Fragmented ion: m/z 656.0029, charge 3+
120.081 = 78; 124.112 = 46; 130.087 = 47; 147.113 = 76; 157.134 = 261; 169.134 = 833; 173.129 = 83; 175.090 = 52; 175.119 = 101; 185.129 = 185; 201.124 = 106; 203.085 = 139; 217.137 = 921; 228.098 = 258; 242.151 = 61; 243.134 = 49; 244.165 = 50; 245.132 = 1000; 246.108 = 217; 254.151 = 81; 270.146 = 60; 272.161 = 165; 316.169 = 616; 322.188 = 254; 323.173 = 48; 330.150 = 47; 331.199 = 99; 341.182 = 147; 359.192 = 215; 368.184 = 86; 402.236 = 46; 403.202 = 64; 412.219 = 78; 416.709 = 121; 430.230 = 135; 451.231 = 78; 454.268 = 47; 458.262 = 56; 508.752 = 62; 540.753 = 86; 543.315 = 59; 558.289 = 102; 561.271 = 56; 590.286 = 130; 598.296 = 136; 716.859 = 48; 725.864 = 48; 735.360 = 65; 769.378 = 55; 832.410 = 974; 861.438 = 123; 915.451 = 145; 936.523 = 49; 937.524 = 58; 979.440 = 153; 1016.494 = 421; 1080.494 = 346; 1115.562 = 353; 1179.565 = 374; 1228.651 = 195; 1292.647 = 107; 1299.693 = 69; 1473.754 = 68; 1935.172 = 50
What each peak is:
175.119  y1 +R
322.188  y2 +F
451.231  y3 +E
598.296  y4 +F
735.360  y5 +H
368.184  y5^2
832.410  y6 +P
416.709  y6^2
979.440  y7 +M(+15.99)
1080.494  y8 +T
540.753  y8^2
1179.565  y9 +V
590.286  y9^2
1292.647  y10 +I
725.864  y12^2 +SA
769.378  y13^2 +S
861.438  y15^2 +AL
245.132  b2 +LM
316.169  b3 +A
915.451  y7-CH4SO
1016.494  y8-CH4SO
508.752  y8-CH4SO^2
1115.562  y9-CH4SO
558.289  y9-CH4SO^2
1228.651  y10-CH4SO
1299.693  y11-CH4SO
716.859  y12-H2O^2
1473.754  y13-CH4SO
217.137  a2
157.134  AL-CO internal
173.129  LS-CO internal
175.090  MA-CO internal
185.129  AL internal
201.124  LS internal
203.085  MA internal
228.098  SSA-H2O internal
246.108  SSA internal
254.151  ALS-H2O internal
272.161  ALS internal
359.192  ALSS internal
403.202  MALS internal
120.081  Imm-F
Peptide call: LMALSSAIVTM(+15.99)PHFEFR, probability 99%
Monoisotopic mass: 1964.9852 Da
Precursor neutral mass: 1964.987 Da
Stretches of unproven order: L1-M2, S6-A7

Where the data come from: The material is from Homo sapiens. The sample: clinical group: histologically normal; time: adult; material: natural killer cells; extract: SDS-PAGE gel protein fractionation; method: gel fractionation, LTQ Orbitrap Elite; fraction: 05. Digestion was done with trypsin. Fragmented by HCD.